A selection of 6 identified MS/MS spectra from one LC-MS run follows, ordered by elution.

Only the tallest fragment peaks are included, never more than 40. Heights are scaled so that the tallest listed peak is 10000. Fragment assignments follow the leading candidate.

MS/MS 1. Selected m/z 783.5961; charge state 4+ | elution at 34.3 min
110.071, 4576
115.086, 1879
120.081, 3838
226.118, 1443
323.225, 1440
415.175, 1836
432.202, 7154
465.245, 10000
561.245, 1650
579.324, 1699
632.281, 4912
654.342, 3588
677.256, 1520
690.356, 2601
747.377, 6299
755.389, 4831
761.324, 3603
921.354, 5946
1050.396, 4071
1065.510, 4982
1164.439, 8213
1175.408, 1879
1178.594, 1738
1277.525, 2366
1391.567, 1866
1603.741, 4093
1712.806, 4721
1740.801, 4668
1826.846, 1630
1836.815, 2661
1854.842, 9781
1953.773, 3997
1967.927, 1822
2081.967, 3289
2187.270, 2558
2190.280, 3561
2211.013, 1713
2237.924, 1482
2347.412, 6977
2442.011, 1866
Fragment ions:
m/z 465.245: b(1)
m/z 1854.842: b(13)
m/z 1164.439: y(9)
m/z 432.202: y(3)
m/z 747.377: b(4)
m/z 921.354: y(7)
m/z 1065.510: b(7)
m/z 632.281: y(5)
m/z 1712.806: a(12)
m/z 1740.801: b(12)
m/z 110.071: immonium H
m/z 1603.741: b(11)
m/z 1050.396: y(8)
m/z 1953.773: y(15)
m/z 120.081: immonium F
m/z 761.324: y(6)
m/z 2081.967: b(15)
m/z 690.356: b(3)
m/z 1277.525: y(10)
m/z 1391.567: y(11)
m/z 2442.011: y(20)
m/z 415.175: y(3)-NH3
m/z 1967.927: b(14)
m/z 1178.594: b(8)
m/z 2211.013: b(16)
m/z 561.245: y(4)
m/z 1826.846: a(13)
m/z 2237.924: y(18)
m/z 226.118: PQ internal
Ranking: {"[TMTpro]-C[Carbamidomethyl]PQGFNGIHC[Carbamidomethyl]QHNINEC[Carbamidomethyl]EAEPC[Carbamidomethyl]R": "99%"}
Mods: a TMTpro tag on the N-terminus, carbamidomethylation on C1, carbamidomethylation on C10, carbamidomethylation on C17 and carbamidomethylation on C22 | Elemental formula: C121[13C]7H196N40[15N]2O42S4 | Bond coverage: 16 of 22 | Protein: EGF-like repeat and discoidin I-like domain-containing protein 3 (Edil3, A6I4M7) | Position in protein: 106-128 | Organism: Rattus norvegicus | Neutral mass: 3130.355 Da

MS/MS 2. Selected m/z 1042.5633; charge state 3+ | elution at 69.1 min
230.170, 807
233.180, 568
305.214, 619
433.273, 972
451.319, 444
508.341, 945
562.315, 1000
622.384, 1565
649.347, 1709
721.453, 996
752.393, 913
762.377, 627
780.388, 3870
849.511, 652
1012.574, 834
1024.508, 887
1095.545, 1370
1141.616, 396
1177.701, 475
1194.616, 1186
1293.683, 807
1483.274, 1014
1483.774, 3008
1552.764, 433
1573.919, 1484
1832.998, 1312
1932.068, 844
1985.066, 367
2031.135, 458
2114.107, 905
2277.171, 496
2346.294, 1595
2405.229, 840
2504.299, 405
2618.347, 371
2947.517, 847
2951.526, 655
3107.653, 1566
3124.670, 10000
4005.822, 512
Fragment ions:
m/z 780.388: b(4)
m/z 649.347: b(3)
m/z 2346.294: y(16)
m/z 622.384: y(3)
m/z 1573.919: y(8)
m/z 1095.545: b(7)
m/z 1832.998: y(11)
m/z 1194.616: b(8)
m/z 562.315: b(2)
m/z 721.453: y(4)
m/z 433.273: b(1)
m/z 508.341: y(2)
m/z 752.393: a(4)
m/z 2114.107: b(14)
m/z 1024.508: b(6)
m/z 1932.068: y(12)
m/z 2405.229: b(16)
m/z 1012.574: y(6)
m/z 1293.683: b(9)
m/z 849.511: y(5)
m/z 762.377: b(4)-H2O
m/z 305.214: whole tag
m/z 2277.171: b(15)
m/z 2031.135: y(13)
m/z 451.319: y(1)
m/z 1552.764: b(12)
m/z 2504.299: b(17)
m/z 1141.616: y(7)
m/z 2618.347: b(18)
m/z 1985.066: b(13)
Ranking: {"[TMTpro]-QESMPFAVVGSDK[TMTpro]EYQVNGK[TMTpro]": "99%"}
Mods: a TMTpro tag on the N-terminus, a TMTpro tag on K13 and a TMTpro tag on K20 | Elemental formula: C120[13C]21H224N28[15N]6O42S | Bond coverage: 16 of 19 | Neutral mass: 3124.668 Da

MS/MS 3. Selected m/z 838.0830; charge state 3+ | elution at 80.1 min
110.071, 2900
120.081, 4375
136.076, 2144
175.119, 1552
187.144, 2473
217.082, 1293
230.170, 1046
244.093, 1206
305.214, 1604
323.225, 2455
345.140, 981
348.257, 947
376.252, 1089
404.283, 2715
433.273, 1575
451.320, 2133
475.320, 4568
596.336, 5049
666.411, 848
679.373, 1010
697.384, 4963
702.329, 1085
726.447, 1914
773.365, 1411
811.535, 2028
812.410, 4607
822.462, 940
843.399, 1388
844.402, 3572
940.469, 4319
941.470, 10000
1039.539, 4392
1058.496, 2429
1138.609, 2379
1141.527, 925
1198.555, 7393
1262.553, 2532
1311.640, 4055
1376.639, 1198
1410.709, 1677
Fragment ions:
m/z 596.336: b(3)
m/z 697.384: b(4)
m/z 812.410: b(5)
m/z 1039.539: b(7)
m/z 120.081: immonium F
m/z 940.469: b(6)
m/z 1138.609: b(8)
m/z 136.076: immonium Y
m/z 305.214: whole tag
m/z 433.273: b(2)
m/z 175.119: y(1)
m/z 843.399: y(7)
m/z 376.252: b(1)
m/z 679.373: b(4)-H2O
m/z 345.140: TDQ internal
m/z 348.257: a(1)
Ranking: {"[TMTpro]-AGYTDQVVIGM[Oxidation]DVAASEFYR": "99%"}
Mods: a TMTpro tag on the N-terminus and oxidation on M11 | Elemental formula: C105[13C]7H171N25[15N]2O36S | Bond coverage: 10 of 19 | Neutral mass: 2511.227 Da

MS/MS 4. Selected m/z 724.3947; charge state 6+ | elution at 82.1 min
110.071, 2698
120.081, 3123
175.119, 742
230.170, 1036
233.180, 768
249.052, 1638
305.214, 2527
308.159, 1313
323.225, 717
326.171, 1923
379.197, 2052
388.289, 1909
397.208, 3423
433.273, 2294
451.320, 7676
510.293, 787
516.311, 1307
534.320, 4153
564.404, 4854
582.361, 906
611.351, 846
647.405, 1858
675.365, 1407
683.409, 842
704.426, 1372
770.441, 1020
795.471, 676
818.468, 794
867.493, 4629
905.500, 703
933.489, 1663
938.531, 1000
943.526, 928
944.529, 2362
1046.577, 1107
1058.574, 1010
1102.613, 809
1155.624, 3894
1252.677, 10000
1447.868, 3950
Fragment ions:
m/z 451.320: y(1)
m/z 564.404: y(2)
m/z 534.320: b(2)
m/z 120.081: immonium F
m/z 110.071: immonium H
m/z 305.214: whole tag
m/z 433.273: b(1)
m/z 647.405: b(3)
m/z 704.426: b(4)
m/z 516.311: b(2)-H2O
m/z 818.468: b(5)
m/z 905.500: b(6)
Ranking: {"[TMTpro]-QTIGNSC[Carbamidomethyl]GTIGLIHAVANNQDK[TMTpro]LEFEDGSVLK[TMTpro]": "90%"}
Mods: a TMTpro tag on the N-terminus, carbamidomethylation on C7, a TMTpro tag on K22 and a TMTpro tag on K32 | Elemental formula: C170[13C]21H313N45[15N]6O60S | Bond coverage: 8 of 31 | Protein: Ubiquitin carboxyl-terminal hydrolase isozyme L1 (Uchl1, Q00981) | Position in protein: 84-115 | Organism: Rattus norvegicus | Neutral mass: 4340.325 Da

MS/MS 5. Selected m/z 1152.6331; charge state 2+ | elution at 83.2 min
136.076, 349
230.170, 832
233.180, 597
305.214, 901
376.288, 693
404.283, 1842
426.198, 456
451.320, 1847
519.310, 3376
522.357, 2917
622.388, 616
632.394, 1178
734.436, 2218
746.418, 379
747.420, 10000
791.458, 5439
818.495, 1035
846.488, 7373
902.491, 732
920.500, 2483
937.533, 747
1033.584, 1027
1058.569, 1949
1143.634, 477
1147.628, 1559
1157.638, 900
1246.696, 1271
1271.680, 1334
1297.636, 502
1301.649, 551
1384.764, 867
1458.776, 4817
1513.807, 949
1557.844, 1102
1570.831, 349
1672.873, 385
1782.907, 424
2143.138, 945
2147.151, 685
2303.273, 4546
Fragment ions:
m/z 747.420: b(4)
m/z 846.488: b(5)
m/z 791.458: y(5)
m/z 1458.776: y(11)
m/z 519.310: b(2)
m/z 522.357: y(2)
m/z 920.500: y(6)
m/z 734.436: y(4)
m/z 1058.569: b(7)
m/z 451.320: y(1)
m/z 404.283: b(1)
m/z 1147.628: y(8)
m/z 1271.680: b(9)
m/z 1246.696: y(9)
m/z 632.394: b(3)
m/z 1557.844: y(12)
m/z 818.495: a(5)
m/z 1033.584: y(7)
m/z 1513.807: b(11)
m/z 305.214: whole tag
m/z 1157.638: b(8)
m/z 1384.764: b(10)
m/z 902.491: y(6)-H2O
m/z 376.288: a(1)
m/z 1143.634: prec-H2O++
m/z 426.198: PDVN internal
m/z 1782.907: b(14)
m/z 1672.873: y(13)
m/z 1570.831: b(12)
Ranking: {"[TMTpro]-VDIDVPDVNIEGPDAK[TMTpro]": "99%"}
Mods: a TMTpro tag on the N-terminus and a TMTpro tag on K16 | Elemental formula: C89[13C]14H168N20[15N]4O34 | Bond coverage: 13 of 15 | Neutral mass: 2303.252 Da

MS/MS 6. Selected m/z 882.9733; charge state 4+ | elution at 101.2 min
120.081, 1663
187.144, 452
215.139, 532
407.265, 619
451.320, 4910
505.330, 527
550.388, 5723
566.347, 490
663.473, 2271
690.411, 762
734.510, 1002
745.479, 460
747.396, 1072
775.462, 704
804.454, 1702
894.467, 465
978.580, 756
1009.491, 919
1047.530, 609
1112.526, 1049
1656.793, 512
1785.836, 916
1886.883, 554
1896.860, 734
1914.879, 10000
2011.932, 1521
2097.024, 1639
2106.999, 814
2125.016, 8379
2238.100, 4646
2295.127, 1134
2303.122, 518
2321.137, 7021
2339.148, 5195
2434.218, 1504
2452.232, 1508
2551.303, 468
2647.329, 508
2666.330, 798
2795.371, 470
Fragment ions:
m/z 1914.879: b(13)
m/z 2125.016: b(15)
m/z 2321.137: b(17)-H2O
m/z 550.388: y(2)
m/z 2339.148: b(17)
m/z 451.320: y(1)
m/z 2238.100: b(16)
m/z 663.473: y(3)
m/z 120.081: immonium F
m/z 2097.024: a(15)
m/z 2011.932: b(14)
m/z 2452.232: b(18)
m/z 2434.218: b(18)-H2O
m/z 747.396: b(4)
m/z 734.510: y(4)
m/z 1009.491: b(6)
m/z 1785.836: b(12)
m/z 2106.999: b(15)-H2O
m/z 2666.330: b(20)
m/z 978.580: y(6)
m/z 1896.860: b(13)-H2O
m/z 1886.883: a(13)
m/z 215.139: LT internal
m/z 1656.793: b(11)
m/z 2795.371: b(21)
m/z 2551.303: b(19)
m/z 894.467: b(5)
m/z 187.144: LT-CO internal
Ranking: {"[TMTpro]-DVNNFDQDFTREEPILTLVDEAIVK[TMTpro]": "99%"}
Mods: a TMTpro tag on the N-terminus and a TMTpro tag on K25 | Elemental formula: C145[13C]14H252N34[15N]4O51 | Bond coverage: 17 of 24 | Protein: Protein kinase C epsilon type (Prkce, P09216) | Position in protein: 694-718 | Organism: Rattus norvegicus | Neutral mass: 3527.864 Da

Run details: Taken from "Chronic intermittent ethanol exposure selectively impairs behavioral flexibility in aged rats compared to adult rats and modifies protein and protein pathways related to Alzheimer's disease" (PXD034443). Sample: Rattus norvegicus. Hippocampus homogenized in 8 M urea/HEPES by sonication, reduced with TCEP, alkylated with iodoacetamide, trypsin digested; TMTpro labelled, fractionated, phosphopeptides enriched for phospho runs; analysed on Q Exactive HF. Sample details: material: hippocampus; time: aged (70 weeks old at start); tmt mix: ethanol gavage and water gavage rats; fraction: 17. Digestion protease: trypsin. Spectrometer: Q Exactive HF.